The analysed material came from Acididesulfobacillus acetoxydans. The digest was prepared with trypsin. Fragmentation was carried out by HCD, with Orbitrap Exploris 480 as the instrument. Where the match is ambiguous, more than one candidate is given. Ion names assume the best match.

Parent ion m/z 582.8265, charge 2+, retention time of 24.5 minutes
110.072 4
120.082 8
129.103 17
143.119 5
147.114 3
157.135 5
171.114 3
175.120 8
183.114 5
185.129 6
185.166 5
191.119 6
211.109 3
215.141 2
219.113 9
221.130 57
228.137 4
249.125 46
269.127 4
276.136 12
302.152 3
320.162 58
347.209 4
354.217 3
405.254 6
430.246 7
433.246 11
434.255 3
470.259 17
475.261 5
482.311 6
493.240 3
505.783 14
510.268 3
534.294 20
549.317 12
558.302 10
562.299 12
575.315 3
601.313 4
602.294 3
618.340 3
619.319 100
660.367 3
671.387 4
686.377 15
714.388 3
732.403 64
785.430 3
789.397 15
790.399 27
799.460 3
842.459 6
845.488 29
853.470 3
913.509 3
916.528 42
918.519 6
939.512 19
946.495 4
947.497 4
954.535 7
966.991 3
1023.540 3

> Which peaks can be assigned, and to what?
175.120 -> y1 +R, 475.261 -> y4 +TQA, 562.299 -> y5 +S, 619.319 -> y6 +G, 732.403 -> y7 +L, 845.488 -> y8 +L, 916.528 -> y9 +A, 249.125 -> b2 +TF, 320.162 -> b3 +A, 433.246 -> b4 +L, 601.313 -> y6-H2O, 602.294 -> y6-NH3, 714.388 -> y7-H2O, 302.152 -> b3-H2O, 221.130 -> a2, 405.254 -> a4, 143.119 -> internal LG-CO, 157.135 -> internal AL-CO, 171.114 -> internal LG, 185.129 -> internal AL, 191.119 -> internal FA-CO, 219.113 -> internal FA, 120.082 -> immonium F

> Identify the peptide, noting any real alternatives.
1. TFALLGSTQAR	very high
Likely also present: LNPGNIGAPWK, 2+, precursor 583.83. Ions: 147.114 -> y1, 228.137 -> b2, 430.246 -> y3, 671.387 -> y6, 785.430 -> y7, 842.459 -> y8, 939.512 -> y9